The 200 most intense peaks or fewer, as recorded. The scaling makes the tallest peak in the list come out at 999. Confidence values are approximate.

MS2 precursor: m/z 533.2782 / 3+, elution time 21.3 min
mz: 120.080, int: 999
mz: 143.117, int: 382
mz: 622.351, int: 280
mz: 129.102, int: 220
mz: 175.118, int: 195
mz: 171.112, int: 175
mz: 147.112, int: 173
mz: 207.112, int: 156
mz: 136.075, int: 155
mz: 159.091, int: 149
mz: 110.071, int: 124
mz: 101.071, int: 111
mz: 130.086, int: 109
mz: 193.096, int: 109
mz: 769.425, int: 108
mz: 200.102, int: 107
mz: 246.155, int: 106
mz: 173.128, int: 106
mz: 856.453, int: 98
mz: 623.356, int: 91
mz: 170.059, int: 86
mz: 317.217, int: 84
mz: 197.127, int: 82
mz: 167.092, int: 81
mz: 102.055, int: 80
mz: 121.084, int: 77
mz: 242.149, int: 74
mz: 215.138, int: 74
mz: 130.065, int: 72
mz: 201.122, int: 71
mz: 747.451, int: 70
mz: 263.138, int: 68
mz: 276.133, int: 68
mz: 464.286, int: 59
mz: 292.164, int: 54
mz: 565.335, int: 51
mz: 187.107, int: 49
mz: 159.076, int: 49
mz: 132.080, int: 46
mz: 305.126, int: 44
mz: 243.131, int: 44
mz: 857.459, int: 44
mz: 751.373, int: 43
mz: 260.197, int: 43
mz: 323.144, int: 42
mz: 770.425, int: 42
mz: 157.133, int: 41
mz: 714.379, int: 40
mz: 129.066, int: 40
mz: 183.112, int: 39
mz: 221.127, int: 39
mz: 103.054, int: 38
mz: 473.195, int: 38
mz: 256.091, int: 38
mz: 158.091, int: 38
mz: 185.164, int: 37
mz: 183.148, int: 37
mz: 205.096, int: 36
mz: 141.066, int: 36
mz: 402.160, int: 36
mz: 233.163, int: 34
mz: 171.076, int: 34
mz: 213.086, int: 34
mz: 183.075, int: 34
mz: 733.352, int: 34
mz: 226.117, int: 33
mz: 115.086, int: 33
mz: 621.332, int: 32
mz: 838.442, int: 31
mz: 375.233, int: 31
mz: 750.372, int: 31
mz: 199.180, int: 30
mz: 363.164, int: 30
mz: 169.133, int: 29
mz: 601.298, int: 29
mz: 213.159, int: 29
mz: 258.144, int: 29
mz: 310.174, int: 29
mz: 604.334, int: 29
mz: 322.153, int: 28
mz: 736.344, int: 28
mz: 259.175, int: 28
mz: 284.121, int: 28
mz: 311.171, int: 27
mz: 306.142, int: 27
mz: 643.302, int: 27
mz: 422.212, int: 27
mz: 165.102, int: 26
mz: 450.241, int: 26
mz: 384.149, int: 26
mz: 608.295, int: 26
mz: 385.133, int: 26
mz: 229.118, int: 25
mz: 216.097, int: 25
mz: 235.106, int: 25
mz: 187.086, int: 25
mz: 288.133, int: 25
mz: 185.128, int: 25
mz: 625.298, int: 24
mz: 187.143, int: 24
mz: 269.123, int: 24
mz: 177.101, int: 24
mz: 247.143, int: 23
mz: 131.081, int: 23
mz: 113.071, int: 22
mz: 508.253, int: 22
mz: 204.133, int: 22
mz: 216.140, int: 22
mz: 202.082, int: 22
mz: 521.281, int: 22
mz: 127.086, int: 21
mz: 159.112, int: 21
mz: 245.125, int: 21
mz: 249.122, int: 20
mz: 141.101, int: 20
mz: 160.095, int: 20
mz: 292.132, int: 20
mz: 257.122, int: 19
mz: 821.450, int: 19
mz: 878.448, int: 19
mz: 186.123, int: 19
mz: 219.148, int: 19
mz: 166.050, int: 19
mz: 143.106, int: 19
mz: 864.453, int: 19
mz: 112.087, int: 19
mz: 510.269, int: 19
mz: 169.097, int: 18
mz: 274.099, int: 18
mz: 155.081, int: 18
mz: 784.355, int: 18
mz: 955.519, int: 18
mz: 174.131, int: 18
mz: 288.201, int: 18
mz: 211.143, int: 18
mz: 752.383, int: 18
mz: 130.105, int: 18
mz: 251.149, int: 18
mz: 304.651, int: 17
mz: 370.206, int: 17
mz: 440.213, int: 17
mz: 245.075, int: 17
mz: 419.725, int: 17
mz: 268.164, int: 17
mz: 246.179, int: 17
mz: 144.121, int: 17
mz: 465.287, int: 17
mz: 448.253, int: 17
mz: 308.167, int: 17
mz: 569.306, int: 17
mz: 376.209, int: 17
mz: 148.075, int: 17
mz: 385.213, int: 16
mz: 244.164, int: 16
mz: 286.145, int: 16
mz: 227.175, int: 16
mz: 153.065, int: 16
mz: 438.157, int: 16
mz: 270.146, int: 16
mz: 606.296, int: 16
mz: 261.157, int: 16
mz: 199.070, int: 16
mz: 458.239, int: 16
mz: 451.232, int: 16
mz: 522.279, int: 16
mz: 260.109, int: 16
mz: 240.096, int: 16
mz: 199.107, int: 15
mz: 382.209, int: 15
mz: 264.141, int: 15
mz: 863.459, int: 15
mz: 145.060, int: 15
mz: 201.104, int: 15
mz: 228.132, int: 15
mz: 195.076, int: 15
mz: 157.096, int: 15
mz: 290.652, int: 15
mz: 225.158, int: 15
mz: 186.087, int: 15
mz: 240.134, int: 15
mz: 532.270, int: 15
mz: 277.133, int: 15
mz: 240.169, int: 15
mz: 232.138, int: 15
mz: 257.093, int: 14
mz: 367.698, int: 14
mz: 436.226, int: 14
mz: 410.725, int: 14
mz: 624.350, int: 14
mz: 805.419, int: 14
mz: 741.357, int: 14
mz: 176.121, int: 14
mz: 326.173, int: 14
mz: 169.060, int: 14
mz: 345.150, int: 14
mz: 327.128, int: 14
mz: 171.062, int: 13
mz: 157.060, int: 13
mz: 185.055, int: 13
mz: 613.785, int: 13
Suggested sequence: GLAQGTDVSFGTFGLK [near certain]
Mods: none | Elemental formula: C72H112N18O23 | Calculated mass: 1596.8148 Da | Share of listed intensity explained: 41%
Peaks accounted for:
- 147.11: y1
- 260.20: y2
- 317.22: y3
- 159.11: y3^2+
- 464.29: y4
- 565.34: y5
- 622.35: y6
- 769.43: y7
- 385.21: y7^2+
- 856.45: y8
- 955.52: y9
- 171.11: b2
- 242.15: b3
- 370.21: b4
- 643.30: b7
- 129.10: y1-H2O
- 130.09: y1-NH3
- 376.21: y7-H2O^2+
- 838.44: y8-H2O
- 419.73: y8-H2O^2+
- 606.30: y12-NH3^2+
- 510.27: b6-H2O
- 625.30: b7-H2O
- 143.12: a2
- 257.12: internal AQG
- 288.13: internal FGT-H2O
- 306.14: internal FGT
- 363.16: internal GTFG
- 402.16: internal QGTD
- 101.07: Q immonium
- 120.08: F immonium
- 121.08: F immonium isotope
- 130.11: y1-H2O isotope
- 144.12: a2 isotope
- 465.29: y4 isotope
- 623.36: y6 isotope
- 770.43: y7 isotope
- 857.46: y8 isotope

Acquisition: Protease for the digest: trypsin. Fragmentation by HCD; spectra measured on Q Exactive HF.